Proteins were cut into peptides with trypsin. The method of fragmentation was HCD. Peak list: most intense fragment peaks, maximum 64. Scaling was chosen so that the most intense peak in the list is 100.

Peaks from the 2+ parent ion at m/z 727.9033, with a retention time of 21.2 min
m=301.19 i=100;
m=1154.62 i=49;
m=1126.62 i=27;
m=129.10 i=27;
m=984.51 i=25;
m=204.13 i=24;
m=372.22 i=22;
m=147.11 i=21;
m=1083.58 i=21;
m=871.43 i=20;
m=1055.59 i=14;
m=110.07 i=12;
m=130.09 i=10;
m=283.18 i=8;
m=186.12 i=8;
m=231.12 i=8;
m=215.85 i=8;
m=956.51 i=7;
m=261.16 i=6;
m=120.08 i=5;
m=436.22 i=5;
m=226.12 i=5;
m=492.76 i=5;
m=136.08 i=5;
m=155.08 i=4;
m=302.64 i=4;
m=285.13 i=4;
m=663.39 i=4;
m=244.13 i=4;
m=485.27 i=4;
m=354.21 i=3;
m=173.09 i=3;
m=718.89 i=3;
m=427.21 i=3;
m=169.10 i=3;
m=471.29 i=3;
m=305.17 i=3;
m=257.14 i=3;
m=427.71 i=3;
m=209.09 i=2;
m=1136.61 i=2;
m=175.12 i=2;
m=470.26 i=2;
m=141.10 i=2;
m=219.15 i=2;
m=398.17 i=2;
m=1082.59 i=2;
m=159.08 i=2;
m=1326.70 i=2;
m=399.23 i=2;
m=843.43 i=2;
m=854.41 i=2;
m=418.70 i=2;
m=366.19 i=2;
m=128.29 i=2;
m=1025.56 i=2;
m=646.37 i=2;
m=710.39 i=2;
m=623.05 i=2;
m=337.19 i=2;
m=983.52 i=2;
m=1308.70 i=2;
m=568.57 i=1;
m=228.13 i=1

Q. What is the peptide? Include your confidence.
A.
1) ELRENASAIVAPGK, very high

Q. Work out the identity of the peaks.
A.
ion	m/z
y1	147.11
y2	204.13
y3	301.19
y4	372.22
y5	471.29
b3	399.23
b8	871.43
b8++	436.22
b9	984.51
b9++	492.76
b10	1083.58
b11	1154.62
b13	1308.70
y1-H2O	129.10
y1-NH3	130.09
y2-H2O	186.12
y3-H2O	283.18
y4-H2O	354.21
b8-H2O++	427.21
b8-NH3++	427.71
b11-H2O	1136.61
a8	843.43
a9	956.51
a10	1055.59
a11	1126.62
parent-H2O++	718.89
internal AP-CO	141.10
internal PG	155.08
internal AS	159.08
internal AP	169.10
internal APG	226.12

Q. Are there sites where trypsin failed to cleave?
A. Yes: after R3 (1 in all).

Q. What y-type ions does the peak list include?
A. y1, y2, y3, y4 and y5.

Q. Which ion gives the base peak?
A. The ion at m/z 301.19 is y3, corresponding to the last 3 residues (PGK), charge 1+.

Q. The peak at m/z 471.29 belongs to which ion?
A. Identity of m/z 471.29: y5 - the last 5 residues (VAPGK), charge 1+.